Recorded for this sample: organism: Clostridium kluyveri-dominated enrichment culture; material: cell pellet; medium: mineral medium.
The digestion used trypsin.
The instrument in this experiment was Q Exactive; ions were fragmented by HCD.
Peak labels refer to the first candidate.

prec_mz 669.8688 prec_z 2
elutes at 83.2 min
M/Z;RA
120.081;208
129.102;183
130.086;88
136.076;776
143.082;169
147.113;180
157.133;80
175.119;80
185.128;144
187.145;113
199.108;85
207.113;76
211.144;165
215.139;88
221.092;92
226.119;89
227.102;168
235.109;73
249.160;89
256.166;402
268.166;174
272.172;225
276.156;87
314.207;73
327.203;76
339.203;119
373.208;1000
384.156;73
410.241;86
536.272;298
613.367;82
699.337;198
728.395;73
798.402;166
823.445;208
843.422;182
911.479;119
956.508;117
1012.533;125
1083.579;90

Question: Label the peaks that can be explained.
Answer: 373.208 (y3+), 136.076 (immonium Y), 256.166 (b3+), 536.272 (y4+), 699.337 (y5+), 129.102 (y1-H2O+), 147.113 (y1+), 143.082 (b2+), 227.102 (internal PE), 798.402 (y6+), 185.128 (internal AL), 1012.533 (y8+), 911.479 (y7+), 187.145 (internal TL-CO), 1083.579 (y9+), 215.139 (internal TL), 130.086 (y1-NH3+), 276.156 (y2+), 410.241 (b5-H2O+), 199.108 (internal PE-CO), 157.133 (internal AL-CO), 327.203 (b4+), 314.207 (internal TLV)

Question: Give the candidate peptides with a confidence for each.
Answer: AALATLVYYPEK
Confidence: secure

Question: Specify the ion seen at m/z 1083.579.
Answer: m/z 1083.579: y9+, the last 9 residues (ATLVYYPEK), charge 1+.

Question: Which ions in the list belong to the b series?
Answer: b2, b3 and b4.

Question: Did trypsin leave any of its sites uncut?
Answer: Missed cleavages: none.